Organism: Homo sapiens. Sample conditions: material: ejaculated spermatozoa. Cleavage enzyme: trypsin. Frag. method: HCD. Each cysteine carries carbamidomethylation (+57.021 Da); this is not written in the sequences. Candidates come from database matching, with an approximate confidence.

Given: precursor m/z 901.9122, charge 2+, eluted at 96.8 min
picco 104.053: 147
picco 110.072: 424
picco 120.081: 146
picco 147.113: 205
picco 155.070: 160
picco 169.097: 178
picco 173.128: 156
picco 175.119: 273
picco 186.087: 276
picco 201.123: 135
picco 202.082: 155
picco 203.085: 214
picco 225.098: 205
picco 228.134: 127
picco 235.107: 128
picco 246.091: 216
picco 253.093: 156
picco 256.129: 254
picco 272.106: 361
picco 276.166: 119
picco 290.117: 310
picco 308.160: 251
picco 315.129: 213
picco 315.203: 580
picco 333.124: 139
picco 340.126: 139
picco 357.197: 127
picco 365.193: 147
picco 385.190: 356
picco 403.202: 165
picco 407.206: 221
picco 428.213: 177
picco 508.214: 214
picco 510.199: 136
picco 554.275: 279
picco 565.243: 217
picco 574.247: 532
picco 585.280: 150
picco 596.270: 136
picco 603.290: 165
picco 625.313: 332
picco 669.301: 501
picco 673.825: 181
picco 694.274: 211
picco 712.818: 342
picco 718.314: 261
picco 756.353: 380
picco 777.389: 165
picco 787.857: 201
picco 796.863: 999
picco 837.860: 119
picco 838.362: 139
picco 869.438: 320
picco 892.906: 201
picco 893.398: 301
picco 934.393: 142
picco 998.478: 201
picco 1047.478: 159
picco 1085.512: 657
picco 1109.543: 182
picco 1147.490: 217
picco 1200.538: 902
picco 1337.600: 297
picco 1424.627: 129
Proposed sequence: (-17.03)-QVPASHDSELMAFMTR
Match probability: 99%
PTMs: cyclisation to pyroglutamate on the N-terminus
Formula: C77H119N21O25S2
Theoretical neutral mass: 1801.8127 Da
Precursor error: -1.6 ppm
Matched intensity: 61%
From protein: UBX domain-containing protein 11 (UBXN11, Q5T124)
Protein positions: 66-81
Organism: Homo sapiens
Order not shown by the fragments: Q1-V2
Interpreted peaks:
104.053 imm M
110.072 imm H
120.081 imm F
169.097 PA internal
175.119 y1
203.085 MA internal
225.098 SH internal
253.093 HD internal
256.129 PAS internal
276.166 y2
308.160 b3
340.126 SHD internal
407.206 y3
508.214 PASHD internal
554.275 y4
585.280 b6-18
603.290 b6
625.313 y5
669.301 y11^2
712.818 y12^2
718.314 b7
756.353 y6
787.857 y14-18^2
796.863 y14^2
869.438 y7
892.906 precursor-18^2
893.398 precursor-17^2
934.393 b9
998.478 y8
1047.478 b10
1085.512 y9
1200.538 y10
1337.600 y11
1424.627 y12